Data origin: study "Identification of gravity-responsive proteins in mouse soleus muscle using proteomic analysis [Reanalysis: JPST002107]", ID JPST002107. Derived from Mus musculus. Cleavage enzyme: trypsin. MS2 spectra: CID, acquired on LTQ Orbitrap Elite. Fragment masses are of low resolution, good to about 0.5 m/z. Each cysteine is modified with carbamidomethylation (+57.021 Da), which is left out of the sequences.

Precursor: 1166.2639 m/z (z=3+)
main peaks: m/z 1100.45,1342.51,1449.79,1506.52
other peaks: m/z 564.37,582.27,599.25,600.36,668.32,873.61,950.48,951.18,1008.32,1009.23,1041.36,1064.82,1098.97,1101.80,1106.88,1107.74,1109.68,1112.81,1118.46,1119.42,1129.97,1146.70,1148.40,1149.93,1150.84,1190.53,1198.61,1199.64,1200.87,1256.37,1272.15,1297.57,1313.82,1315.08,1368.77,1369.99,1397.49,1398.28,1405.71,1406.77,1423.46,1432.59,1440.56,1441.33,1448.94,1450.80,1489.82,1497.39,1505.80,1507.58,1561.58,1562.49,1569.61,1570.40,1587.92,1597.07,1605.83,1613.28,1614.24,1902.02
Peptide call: AAQSQLSQGDLVVAIDGVNTDTMTHLEAQN(+0.98)KIK
Confidence: possible, 45%
Other contenders: AAQSQLSQGDLVVAIDGVNTDTMTHLEAQ(+0.98)NKIK, unlikely, 20%; AAQSQLSQGDLVVAIDGVN(+0.98)TDTMTHLEAQNKIK, unlikely, 15%; another sequence or form, unlikely, 20%
Neutral mass: 3495.770 Da
Assignments, taking the likeliest candidate:
* 951.18 = y17^2
* 1008.32 = y18^2
* 1100.45 = y20^2
* 1256.37 = y23^2
* 1342.51 = y25^2
* 1449.79 = y27^2
* 1506.52 = y28^2
* 1570.40 = y29^2
* 1614.24 = y30^2
* 599.25 = b6
* 1198.61 = b12
* 1368.77 = b14
* 1597.07 = b16
* 1397.49 = y26-H2O^2
* 1561.58 = y29-H2O^2
* 1064.82 = y9-NH3 or y19^2
* 1199.64 = y22^2 or b24-H2O^2
* 600.36 = b6 iso1